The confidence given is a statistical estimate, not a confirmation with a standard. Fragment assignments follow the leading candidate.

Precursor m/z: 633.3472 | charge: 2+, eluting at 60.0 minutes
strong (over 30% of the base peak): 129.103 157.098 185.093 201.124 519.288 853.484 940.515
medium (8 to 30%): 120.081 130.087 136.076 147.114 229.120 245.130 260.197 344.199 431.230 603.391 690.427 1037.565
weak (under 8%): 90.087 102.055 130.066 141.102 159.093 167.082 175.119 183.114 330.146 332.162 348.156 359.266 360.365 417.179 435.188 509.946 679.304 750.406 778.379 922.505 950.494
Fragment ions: 120.08 -> imm(F), 129.10 -> y1-H2O, 130.09 -> y1-NH3, 136.08 -> imm(Y), 147.11 -> y1, 157.10 -> internal PS-CO, 167.08 -> internal PS-H2O, 185.09 -> internal PS, 201.12 -> a2, 229.12 -> b2, 245.13 -> internal PF, 260.20 -> y2, 330.15 -> internal PSY-H2O, 332.16 -> internal SPF, 344.20 -> internal PFV, 348.16 -> internal PSY, 359.27 -> y3, 431.23 -> internal SPFV, 435.19 -> internal PSYS, 519.29 -> y9^2, 603.39 -> y5, 690.43 -> y6, 853.48 -> y7, 922.51 -> y8-H2O, 940.52 -> y8, 1037.57 -> y9
Match: DLPSYSPFVLK (confident, 99%)
Calculated monoisotopic mass: 1264.6703 Da | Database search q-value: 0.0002 | From protein: Glutathione S-transferase domain-containing protein (DDB_G0276899, Q86JB5) | Protein positions: 55-65 | Species: Dictyostelium discoideum | Precursor neutral mass: 1264.680 Da

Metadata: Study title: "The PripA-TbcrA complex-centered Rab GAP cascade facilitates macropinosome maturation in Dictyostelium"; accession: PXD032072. Organism(s): Dictyostelium discoideum. Proteins were cut into peptides with trypsin. How were the spectra acquired? On Q Exactive, using HCD.